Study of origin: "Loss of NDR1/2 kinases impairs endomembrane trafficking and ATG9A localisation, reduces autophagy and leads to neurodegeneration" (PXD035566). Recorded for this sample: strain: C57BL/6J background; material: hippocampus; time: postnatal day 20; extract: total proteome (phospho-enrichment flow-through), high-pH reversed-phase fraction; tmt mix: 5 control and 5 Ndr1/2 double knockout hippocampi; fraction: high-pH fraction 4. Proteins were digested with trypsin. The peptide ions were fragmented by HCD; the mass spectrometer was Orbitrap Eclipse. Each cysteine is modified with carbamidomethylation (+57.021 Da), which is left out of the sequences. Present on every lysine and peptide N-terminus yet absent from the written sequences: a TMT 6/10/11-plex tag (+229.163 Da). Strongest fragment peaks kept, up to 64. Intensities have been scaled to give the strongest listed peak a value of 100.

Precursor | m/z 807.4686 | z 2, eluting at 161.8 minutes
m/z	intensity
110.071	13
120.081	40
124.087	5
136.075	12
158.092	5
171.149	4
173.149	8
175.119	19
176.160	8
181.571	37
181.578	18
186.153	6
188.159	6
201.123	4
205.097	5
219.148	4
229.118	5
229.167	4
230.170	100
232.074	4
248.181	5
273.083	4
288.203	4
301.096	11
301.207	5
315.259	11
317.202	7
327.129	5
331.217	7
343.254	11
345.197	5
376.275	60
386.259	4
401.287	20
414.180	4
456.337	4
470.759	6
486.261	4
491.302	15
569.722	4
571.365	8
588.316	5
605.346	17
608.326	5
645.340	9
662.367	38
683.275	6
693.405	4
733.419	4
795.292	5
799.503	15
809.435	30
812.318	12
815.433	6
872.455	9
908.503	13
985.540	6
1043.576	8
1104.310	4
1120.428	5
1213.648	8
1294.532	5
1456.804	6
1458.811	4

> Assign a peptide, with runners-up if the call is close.
1. ILDEDGLLDLIR (0.99)

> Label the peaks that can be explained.
175.119  y1
288.203  y2
401.287  y3
799.503  y7
1043.576  y9
343.254  b1
456.337  b2
571.365  b3
815.433  b5
872.455  b6
985.540  b7
1213.648  b9
158.092  y1-NH3
315.259  a1
230.170  whole tag

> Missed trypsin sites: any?
Missed sites: 0.